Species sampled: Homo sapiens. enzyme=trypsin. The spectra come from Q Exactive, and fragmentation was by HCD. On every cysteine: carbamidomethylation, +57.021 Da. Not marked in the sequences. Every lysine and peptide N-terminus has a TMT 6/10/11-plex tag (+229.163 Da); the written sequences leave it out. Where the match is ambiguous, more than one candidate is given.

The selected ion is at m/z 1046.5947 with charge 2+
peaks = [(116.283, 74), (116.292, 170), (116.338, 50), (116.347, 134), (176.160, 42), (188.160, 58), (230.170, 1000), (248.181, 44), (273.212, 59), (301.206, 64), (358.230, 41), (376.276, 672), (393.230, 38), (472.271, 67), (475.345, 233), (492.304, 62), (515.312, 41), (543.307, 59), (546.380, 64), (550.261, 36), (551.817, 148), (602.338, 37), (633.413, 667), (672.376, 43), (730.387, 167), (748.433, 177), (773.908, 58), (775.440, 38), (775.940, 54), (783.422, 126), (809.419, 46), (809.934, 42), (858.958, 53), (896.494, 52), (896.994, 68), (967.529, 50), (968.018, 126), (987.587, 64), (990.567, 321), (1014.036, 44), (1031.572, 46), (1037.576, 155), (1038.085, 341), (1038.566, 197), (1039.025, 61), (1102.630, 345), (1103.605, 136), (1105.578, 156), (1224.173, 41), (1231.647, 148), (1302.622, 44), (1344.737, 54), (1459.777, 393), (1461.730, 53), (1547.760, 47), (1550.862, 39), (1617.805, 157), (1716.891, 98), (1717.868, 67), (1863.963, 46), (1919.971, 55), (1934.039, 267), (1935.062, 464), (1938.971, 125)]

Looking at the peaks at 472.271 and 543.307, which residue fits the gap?
A difference of 71.036 is observed; it matches alanine (A), residue mass 71.037.

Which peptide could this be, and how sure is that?
#1 AGNASKDEIDSAVK (99%)

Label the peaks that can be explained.
whole tag 230.170, y1 376.276, y4 633.413, b10 1459.777, b7 1102.630, p-NH3++ 1038.085, y7 990.567, y2 475.345, y5 748.433, b10++ 730.387, y8 1105.578, p-H2O++ 1037.576, b8 1231.647, b7++ 551.817, b13 1716.891, y13++ isotope 896.994, b3 472.271, y3 546.380, b6 987.587, b1 301.206, b4 543.307, a1 273.212, b11++ 773.908, y10++ isotope 775.940, b9 1344.737, b13++ 858.958, y13++ 896.494, b12++ 809.419, a4 515.312, b2 358.230, y10++ 775.440